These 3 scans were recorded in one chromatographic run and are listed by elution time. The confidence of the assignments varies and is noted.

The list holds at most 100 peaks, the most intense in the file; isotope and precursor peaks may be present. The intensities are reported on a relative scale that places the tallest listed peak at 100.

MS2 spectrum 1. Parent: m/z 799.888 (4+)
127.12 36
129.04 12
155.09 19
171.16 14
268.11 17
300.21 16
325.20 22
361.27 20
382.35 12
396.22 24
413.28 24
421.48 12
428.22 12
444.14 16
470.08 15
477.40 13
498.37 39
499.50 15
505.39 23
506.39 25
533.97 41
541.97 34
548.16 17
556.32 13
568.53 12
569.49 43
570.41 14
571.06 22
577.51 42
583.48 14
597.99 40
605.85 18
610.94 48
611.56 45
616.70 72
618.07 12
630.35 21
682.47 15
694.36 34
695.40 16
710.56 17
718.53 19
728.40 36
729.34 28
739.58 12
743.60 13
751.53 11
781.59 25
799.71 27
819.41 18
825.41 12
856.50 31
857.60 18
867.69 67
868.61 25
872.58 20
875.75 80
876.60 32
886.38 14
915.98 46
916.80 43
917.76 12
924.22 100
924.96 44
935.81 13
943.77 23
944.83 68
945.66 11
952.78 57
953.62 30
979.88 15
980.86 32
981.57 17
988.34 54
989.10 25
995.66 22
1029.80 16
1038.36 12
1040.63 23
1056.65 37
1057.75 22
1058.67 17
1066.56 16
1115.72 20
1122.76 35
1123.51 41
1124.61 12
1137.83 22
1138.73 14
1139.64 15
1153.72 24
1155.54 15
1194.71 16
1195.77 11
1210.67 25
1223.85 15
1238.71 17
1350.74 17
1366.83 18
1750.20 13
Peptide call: GAP(ox)GEKGEGGPP(ox)GVAGPP(ox)GGSGPAGPP(ox)GP(ox)QGVKGER (low, 55%)
Precursor neutral mass: 3195.523 Da
Identified fragments: y20²⁺ (924.22), y19²⁺ (875.75), y20³⁺ (616.70), y21²⁺ (952.78), y22²⁺ (988.34), y11²⁺ (577.51), b12²⁺ (533.97), b13 (1123.51), y10 (1056.65), y25²⁺ (1122.76), b10 (856.50), y12 (1210.67), y11 (1153.72), y10 isotope (1057.75), y3 (361.27), b21-H2O²⁺ (872.58), y15²⁺ (718.53), y12²⁺ (605.85), b10 isotope (857.60), b16 (1350.74), b12 (1066.56), y8 (886.38), b11²⁺ (477.40), b6 (556.32), b13 isotope (1124.61), b5 (428.22), b2 (129.04)

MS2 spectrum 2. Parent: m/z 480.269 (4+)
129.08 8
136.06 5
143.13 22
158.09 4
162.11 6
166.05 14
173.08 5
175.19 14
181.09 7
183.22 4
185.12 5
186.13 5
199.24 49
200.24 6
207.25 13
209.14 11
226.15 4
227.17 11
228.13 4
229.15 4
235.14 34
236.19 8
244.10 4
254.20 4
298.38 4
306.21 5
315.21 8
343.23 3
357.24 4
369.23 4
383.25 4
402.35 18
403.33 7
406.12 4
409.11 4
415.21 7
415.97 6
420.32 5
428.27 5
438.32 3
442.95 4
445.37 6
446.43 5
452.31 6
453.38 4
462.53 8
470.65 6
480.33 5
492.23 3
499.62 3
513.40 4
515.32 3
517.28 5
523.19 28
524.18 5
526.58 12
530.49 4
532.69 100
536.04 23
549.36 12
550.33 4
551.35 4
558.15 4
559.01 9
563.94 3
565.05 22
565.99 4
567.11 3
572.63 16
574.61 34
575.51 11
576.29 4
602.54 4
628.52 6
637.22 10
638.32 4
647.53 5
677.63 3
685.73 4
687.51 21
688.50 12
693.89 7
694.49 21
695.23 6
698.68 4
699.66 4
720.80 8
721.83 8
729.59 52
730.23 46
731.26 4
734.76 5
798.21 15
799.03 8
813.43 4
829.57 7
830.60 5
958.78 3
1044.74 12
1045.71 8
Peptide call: LLPHANEVSQK(me)IGDNLR (high, 90%)
PTMs: methylation on K11 | Precursor neutral mass: 1917.047 Da
Identified fragments: y14³⁺ (532.69), y13²⁺ (729.59), a2 (199.24), y5 (574.61), y9²⁺ (523.19), y15³⁺ (565.05), y6 (687.51), y3 (402.35), y10²⁺ (572.63), y14²⁺ (798.21), y1 (175.19), y6 isotope (688.50), y9 (1044.74), y5 isotope (575.51), b2-H2O (209.14), b2 (227.17), y11²⁺ (637.22), y9 isotope (1045.71), y3 isotope (403.33), y7 (829.57), y7 isotope (830.60)

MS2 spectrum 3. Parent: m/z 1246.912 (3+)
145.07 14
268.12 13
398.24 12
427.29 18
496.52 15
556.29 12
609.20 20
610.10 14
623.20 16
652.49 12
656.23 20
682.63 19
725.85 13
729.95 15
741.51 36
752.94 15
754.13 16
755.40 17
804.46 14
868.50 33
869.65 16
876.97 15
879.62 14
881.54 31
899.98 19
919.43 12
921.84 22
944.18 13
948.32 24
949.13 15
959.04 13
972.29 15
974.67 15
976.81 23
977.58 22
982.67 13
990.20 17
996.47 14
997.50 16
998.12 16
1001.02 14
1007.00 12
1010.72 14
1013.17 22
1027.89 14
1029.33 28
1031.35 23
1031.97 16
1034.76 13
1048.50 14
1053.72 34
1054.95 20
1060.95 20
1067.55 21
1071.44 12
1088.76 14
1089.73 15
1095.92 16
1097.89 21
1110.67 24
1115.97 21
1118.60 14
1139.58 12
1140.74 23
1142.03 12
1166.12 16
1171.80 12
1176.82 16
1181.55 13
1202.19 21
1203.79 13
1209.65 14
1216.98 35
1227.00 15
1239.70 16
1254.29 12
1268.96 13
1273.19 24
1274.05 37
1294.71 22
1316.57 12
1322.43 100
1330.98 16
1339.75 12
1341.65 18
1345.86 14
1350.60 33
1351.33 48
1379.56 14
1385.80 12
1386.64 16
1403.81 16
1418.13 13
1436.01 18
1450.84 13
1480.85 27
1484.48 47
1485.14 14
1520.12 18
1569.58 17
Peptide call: not identified
Precursor neutral mass: 3737.714 Da

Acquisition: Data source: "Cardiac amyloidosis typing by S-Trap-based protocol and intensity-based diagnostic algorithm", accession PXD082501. Sample organism: Homo sapiens. The sample: material: endomyocardial biopsy, amyloid-rich microdissected area; clinical group: cardiac amyloidosis; extract: S-Trap tryptic digest. Cleaved with trypsin. Spectra were recorded on Orbitrap Fusion using HCD fragmentation. Low-resolution MS/MS; allow 0.5 m/z on fragment masses.